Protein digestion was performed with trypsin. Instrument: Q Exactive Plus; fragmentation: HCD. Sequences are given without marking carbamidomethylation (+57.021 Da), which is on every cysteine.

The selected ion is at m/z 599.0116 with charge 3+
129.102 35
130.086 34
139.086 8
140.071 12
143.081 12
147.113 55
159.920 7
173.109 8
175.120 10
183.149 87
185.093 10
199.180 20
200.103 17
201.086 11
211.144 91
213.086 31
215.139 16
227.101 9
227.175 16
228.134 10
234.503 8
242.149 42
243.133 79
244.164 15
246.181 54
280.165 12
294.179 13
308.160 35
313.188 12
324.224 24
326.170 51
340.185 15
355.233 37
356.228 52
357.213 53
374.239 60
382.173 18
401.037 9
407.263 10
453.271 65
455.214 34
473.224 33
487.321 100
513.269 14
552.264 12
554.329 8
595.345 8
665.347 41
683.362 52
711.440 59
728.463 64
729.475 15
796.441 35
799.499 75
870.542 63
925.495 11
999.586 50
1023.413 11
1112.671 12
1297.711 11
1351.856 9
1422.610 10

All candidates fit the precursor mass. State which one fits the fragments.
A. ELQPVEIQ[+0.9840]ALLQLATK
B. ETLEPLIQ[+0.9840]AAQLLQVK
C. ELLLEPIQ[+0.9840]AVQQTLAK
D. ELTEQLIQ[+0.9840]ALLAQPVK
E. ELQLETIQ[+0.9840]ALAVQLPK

It's B: ETLEPLIQ[+0.9840]AAQLLQVK.

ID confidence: very high
Peaks accounted for:
m/z 129.10: y1-H2O
m/z 130.09: y1-NH3
m/z 143.08: internal AA
m/z 147.11: y1
m/z 183.15: internal PL-CO
m/z 199.18: internal LI-CO
m/z 200.10: internal AQ
m/z 201.09: internal Q[+0.9840]A
m/z 211.14: internal PL
m/z 213.09: b2-H2O
m/z 215.14: internal TL
m/z 227.10: internal EP
m/z 227.18: internal LI
m/z 228.13: internal QV
m/z 242.15: internal QL
m/z 243.13: internal LE
m/z 244.16: y4++
m/z 246.18: y2
m/z 313.19: internal AQL
m/z 326.17: b3-H2O
m/z 340.19: internal LEP
m/z 355.23: internal QLL
m/z 356.23: y6-NH3++
m/z 357.21: y3-NH3
m/z 374.24: y3
m/z 453.27: internal LEPL
m/z 455.21: b4-H2O
m/z 473.22: b4
m/z 487.32: y4
m/z 552.26: b5-H2O
m/z 595.35: internal PLIQ[+0.9840]AA
m/z 665.35: b6-H2O
m/z 683.36: b6
m/z 711.44: y6-NH3
m/z 728.46: y6
m/z 796.44: b7
m/z 799.50: y7
m/z 870.54: y8
m/z 925.50: b8
m/z 999.59: y9
m/z 1112.67: y10